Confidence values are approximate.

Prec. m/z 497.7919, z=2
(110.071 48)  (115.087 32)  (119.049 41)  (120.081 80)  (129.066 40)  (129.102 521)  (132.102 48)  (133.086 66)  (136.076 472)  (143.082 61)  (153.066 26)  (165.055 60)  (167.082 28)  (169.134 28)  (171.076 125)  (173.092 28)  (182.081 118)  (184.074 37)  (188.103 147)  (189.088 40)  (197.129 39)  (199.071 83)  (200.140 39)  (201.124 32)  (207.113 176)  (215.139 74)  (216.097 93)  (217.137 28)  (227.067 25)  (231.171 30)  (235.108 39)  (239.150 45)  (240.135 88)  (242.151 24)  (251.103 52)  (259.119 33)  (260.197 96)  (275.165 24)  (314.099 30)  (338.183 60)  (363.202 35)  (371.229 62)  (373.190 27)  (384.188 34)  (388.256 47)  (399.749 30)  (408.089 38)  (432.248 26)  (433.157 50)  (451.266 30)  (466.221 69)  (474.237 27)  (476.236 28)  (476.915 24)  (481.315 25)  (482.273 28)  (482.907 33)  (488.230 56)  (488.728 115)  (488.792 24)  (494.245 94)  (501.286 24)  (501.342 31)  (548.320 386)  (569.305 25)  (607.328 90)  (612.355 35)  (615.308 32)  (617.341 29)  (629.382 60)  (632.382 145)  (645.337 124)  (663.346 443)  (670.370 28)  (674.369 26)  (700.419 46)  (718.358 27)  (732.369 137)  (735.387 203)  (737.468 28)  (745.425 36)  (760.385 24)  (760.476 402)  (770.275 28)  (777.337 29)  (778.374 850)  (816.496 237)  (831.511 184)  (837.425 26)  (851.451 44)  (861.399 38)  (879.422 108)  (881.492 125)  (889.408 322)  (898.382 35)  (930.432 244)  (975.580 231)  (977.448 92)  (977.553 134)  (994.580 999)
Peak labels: y1 at 132.102; y2 at 260.197; y3 at 388.256; y4 at 501.342; y5 at 632.382; y6 at 760.476; y7 at 831.511; b2 at 235.108; b3 at 363.202; b4 at 494.245; b5 at 607.328; b6 at 735.387; b7 2+ at 432.248; y3-NH3 at 371.229; b4-H2O at 476.236; b6-NH3 at 718.358; a2 at 207.113; precursor-H2O 2+ at 488.792; precursor at 994.580; MIQ internal at 373.190; KMIQ internal at 501.286; imm Y at 136.076
Likeliest peptide: YAKMIQKL (0.99)
Modified residues: none; Molecular formula: C46H79N11O11S; Calculated monoisotopic mass: 993.5681 Da; Cleavages seen: 7 of 7; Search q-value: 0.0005; Protein match: Vitamin D3 receptor (VDR, P11473); Protein positions: 380-387; Neutral mass: 993.569 Da; Order not shown by the fragments: none

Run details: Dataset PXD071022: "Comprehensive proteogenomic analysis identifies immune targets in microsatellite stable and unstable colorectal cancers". The sample was sourced from Homo sapiens. Sample conditions: material: primary tumor tissue (colon); clinical group: colorectal signet ring cell carcinoma; extract: HLA class I peptides (W6/32 immunoprecipitation). The workflow contained no protease digestion step. Which instrument? Orbitrap Ascend.